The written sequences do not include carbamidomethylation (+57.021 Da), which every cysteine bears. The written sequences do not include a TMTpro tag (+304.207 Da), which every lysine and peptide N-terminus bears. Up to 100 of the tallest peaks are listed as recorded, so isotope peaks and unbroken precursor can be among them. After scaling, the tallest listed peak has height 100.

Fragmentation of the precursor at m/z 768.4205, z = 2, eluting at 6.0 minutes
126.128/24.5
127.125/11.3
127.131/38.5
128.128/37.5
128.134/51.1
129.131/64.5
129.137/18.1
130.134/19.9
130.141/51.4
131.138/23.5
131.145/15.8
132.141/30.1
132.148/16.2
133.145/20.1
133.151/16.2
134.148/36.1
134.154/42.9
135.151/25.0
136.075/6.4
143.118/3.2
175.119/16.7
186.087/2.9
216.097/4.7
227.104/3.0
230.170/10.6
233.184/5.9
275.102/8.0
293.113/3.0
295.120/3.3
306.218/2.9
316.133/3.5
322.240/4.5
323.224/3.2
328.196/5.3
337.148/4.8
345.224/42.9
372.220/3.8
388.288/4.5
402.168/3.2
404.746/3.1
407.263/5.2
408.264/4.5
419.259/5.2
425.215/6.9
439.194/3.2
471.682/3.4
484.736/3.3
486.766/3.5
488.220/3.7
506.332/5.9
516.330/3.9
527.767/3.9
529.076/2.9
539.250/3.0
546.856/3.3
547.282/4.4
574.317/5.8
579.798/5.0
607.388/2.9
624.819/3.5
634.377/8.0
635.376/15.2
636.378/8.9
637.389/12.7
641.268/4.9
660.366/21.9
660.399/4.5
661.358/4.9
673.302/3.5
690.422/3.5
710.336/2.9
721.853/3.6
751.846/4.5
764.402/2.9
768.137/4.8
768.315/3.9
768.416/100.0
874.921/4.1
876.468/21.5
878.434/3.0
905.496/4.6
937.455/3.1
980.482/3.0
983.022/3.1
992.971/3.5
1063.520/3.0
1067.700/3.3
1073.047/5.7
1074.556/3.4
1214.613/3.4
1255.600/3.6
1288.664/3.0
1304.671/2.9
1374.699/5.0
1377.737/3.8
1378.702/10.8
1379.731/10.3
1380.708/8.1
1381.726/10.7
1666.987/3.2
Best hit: NLQTDLSDGLR 99%
Theoretical neutral mass: 1534.8276 Da | Error: -0.7 ppm | Matched intensity: 69% | Order taken from the database: L2-Q3, T4-D5, S7-D8, G9-L10
Fragment annotation: reporter ion at 126.13, reporter ion at 127.13, reporter ion at 127.13, reporter ion at 128.13, reporter ion at 128.13, reporter ion at 129.13, reporter ion at 129.14, reporter ion at 130.13, reporter ion at 130.14, reporter ion at 131.14, reporter ion at 131.15, reporter ion at 132.14, reporter ion at 132.15, reporter ion at 133.15, reporter ion at 133.15, reporter ion at 134.15, reporter ion at 134.15, reporter ion at 135.15, y1 at 175.12, y3-NH3 at 328.20, y3 at 345.22, b1 at 419.26, y5 at 547.28, y6 at 660.37, b3 at 660.40, p²⁺ at 768.42, b5 at 876.47

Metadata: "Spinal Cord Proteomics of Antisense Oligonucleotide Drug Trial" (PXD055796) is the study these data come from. The sample under study is from Homo sapiens. The proteins underwent trypsin digestion. Instrument = Orbitrap Astral; fragmentation = HCD.